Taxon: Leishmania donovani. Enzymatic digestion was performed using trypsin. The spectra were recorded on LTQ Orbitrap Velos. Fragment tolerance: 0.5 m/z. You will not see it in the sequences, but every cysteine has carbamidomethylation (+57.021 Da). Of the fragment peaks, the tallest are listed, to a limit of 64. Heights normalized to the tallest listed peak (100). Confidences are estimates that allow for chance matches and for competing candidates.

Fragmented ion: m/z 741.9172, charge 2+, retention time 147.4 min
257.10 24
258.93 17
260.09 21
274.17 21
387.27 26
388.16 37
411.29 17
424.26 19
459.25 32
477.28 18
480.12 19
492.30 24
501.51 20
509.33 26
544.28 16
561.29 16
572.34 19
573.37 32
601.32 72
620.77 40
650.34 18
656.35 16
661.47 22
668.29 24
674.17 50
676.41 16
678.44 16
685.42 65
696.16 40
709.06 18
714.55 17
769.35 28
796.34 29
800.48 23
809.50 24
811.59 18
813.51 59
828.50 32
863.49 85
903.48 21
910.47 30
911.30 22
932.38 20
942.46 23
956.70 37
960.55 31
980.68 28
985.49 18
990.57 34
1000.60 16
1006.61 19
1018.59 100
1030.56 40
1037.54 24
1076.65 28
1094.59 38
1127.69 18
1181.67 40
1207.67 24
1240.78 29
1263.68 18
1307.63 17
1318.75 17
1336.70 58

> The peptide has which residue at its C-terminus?
That is lysine (K).

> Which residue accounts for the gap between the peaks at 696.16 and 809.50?
That is a gap of 113.34, so it matches leucine or isoleucine (L/I) (residue mass 113.08).

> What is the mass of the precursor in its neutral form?
Neutral mass = 2 × (m/z − 1.00728) = 1481.820 Da.

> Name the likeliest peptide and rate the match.
(+42.01)-TVPIDQLTNAQIK
Assignment confidence: near certain, 99%
Alternatives: none

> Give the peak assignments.
  260.09 y2+
  388.16 y3+
  459.25 y4+
  573.37 y5+
  674.17 y6+
  1030.56 y9+
  572.34 y10++
  1240.78 y11+
  620.77 y11++
  696.16 b6+
  809.50 b7+
  910.47 b8+
  1336.70 b12+
  656.35 y6-H2O+
  769.35 y7-H2O+
  678.44 b6-H2O+
  1006.61 b9-H2O+
  1318.75 b12-H2O+
  911.30 b8+ 13C

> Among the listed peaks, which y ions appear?
y2, y3, y4, y5, y6, y9, y10 and y11.

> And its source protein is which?
Lysophospholipase, putative (CGC20_12320, A0A3S7WYH3), residues 2 to 14.

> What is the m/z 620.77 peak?
mz=620.77; ion=y11++; description=the last 11 residues (PIDQLTNAQIK), charge 2+

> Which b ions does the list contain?
b6, b7, b8 and b12.